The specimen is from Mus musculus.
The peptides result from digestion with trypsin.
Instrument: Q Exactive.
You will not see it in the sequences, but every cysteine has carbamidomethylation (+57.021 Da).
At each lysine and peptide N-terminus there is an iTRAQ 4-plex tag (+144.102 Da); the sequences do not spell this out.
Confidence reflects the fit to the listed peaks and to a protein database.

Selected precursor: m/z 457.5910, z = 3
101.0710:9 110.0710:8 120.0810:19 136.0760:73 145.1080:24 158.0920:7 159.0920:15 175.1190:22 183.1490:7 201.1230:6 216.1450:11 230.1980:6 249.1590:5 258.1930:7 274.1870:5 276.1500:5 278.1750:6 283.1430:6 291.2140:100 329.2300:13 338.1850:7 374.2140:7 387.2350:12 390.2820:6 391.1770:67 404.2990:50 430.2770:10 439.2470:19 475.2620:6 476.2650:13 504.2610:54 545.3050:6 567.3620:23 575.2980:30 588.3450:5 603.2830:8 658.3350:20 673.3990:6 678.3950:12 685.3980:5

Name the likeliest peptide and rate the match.
MDLATQYIK
ID confidence: 99%

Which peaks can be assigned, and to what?
101.0710 → imm Q
136.0760 → imm Y
145.1080 → intact tag
274.1870 → y1-NH3
276.1500 → b1
291.2140 → y1
391.1770 → b2
404.2990 → y2
476.2650 → a3
504.2610 → b3
567.3620 → y3
575.2980 → b4
658.3350 → b5-H2O
678.3950 → y4-NH3